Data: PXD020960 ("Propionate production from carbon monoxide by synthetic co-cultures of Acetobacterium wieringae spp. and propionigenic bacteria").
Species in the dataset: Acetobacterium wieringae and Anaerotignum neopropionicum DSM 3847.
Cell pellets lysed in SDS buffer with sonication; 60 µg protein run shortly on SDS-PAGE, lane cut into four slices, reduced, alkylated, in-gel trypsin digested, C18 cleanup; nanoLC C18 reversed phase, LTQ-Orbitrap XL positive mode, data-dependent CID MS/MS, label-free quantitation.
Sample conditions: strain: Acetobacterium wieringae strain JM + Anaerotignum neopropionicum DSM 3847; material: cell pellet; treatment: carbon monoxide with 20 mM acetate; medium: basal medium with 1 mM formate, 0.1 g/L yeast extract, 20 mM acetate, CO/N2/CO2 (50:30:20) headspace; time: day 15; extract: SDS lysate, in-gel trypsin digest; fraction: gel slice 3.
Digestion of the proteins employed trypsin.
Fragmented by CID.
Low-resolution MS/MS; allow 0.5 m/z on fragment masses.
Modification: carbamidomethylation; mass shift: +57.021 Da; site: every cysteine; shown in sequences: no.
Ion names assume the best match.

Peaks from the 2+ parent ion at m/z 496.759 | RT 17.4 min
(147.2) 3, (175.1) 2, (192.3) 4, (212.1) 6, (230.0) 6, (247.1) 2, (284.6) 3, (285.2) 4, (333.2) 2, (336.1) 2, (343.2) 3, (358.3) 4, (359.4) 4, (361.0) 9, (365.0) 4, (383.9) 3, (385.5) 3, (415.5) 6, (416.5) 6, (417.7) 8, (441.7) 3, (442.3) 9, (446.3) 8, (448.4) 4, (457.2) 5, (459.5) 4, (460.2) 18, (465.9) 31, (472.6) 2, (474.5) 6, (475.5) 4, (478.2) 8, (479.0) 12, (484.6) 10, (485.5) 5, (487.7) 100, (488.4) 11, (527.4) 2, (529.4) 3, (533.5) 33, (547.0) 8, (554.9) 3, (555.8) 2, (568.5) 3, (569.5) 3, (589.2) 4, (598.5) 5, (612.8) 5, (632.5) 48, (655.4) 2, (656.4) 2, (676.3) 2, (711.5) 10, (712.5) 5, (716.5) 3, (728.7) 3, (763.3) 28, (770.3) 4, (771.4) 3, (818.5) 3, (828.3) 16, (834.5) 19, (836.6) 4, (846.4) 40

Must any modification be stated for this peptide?
No, nothing to report.

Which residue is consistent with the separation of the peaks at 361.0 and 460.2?
Taking the difference yields 99.2, in agreement with valine (V), residue mass 99.1.

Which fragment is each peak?
ion	m/z
y1	147.2
y4	446.3
y5	533.5
y6	632.5
y7	763.3
y8	834.5
y8(2+)	417.7
b3	230.0
b4	361.0
b5	460.2
b7	676.3
b9	846.4
b3-H2O	212.1
b4-H2O	343.2
b5-H2O	442.3
b6-H2O	529.4
b9-H2O	828.3
a4	333.2
parent-H2O(2+)	487.7

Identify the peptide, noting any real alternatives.
GTAMVSEAVK
Certainty: very strong
Other contenders: -

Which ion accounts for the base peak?
m/z 487.7 represents parent-H2O(2+), namely the whole peptide after loss of water.

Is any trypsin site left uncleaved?
No, none.

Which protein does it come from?
Uncharacterized protein (ACWI_06640, A0A1F2PMJ3, Acetobacterium wieringae), residues 66 to 75; it is shared, with other genes numbering 1.